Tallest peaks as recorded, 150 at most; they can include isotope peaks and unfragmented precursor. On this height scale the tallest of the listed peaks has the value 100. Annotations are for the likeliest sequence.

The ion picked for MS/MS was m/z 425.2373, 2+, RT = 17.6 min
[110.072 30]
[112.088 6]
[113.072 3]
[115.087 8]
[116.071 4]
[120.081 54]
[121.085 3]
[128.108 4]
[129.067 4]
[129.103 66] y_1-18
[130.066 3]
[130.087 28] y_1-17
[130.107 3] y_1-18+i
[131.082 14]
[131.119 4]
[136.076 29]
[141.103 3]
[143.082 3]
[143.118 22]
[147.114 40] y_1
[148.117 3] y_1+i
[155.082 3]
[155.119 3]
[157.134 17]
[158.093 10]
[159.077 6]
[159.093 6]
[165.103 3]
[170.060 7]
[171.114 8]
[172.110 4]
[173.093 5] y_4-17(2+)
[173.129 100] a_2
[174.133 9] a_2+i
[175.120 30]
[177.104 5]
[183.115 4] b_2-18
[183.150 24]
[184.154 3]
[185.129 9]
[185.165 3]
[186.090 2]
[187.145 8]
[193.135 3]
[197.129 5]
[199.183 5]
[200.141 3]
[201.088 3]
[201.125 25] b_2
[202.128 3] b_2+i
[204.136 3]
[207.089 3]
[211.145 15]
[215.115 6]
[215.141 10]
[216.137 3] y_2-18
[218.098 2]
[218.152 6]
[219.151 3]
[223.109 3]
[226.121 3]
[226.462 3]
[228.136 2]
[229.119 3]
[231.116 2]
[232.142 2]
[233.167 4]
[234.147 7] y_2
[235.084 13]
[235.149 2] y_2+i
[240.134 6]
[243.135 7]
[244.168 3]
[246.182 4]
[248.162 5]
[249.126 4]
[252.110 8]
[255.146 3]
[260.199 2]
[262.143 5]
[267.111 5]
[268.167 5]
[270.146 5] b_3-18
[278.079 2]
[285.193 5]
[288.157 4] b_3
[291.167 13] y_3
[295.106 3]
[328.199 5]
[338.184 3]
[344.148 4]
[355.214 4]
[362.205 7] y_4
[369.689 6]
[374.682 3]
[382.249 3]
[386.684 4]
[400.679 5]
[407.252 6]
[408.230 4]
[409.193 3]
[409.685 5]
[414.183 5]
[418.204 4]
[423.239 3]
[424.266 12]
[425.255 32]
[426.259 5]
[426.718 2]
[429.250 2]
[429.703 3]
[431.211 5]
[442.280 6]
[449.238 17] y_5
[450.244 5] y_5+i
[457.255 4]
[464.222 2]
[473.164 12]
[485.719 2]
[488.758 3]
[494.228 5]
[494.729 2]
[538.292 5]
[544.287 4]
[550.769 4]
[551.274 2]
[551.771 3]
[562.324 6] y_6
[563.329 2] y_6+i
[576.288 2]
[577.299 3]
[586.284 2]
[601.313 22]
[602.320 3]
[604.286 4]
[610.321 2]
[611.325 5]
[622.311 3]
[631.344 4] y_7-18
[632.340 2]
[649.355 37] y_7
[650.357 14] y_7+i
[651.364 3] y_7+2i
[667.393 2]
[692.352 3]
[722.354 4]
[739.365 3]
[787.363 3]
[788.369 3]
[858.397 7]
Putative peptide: SLSLSAGSK (high, 99%)
Molecular formula: C35H64N10O14 | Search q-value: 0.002 | Neutral mass: 848.460 Da | Order taken from the database: S1-L2

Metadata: Proteolytic enzyme: trypsin. Dissociation method: HCD.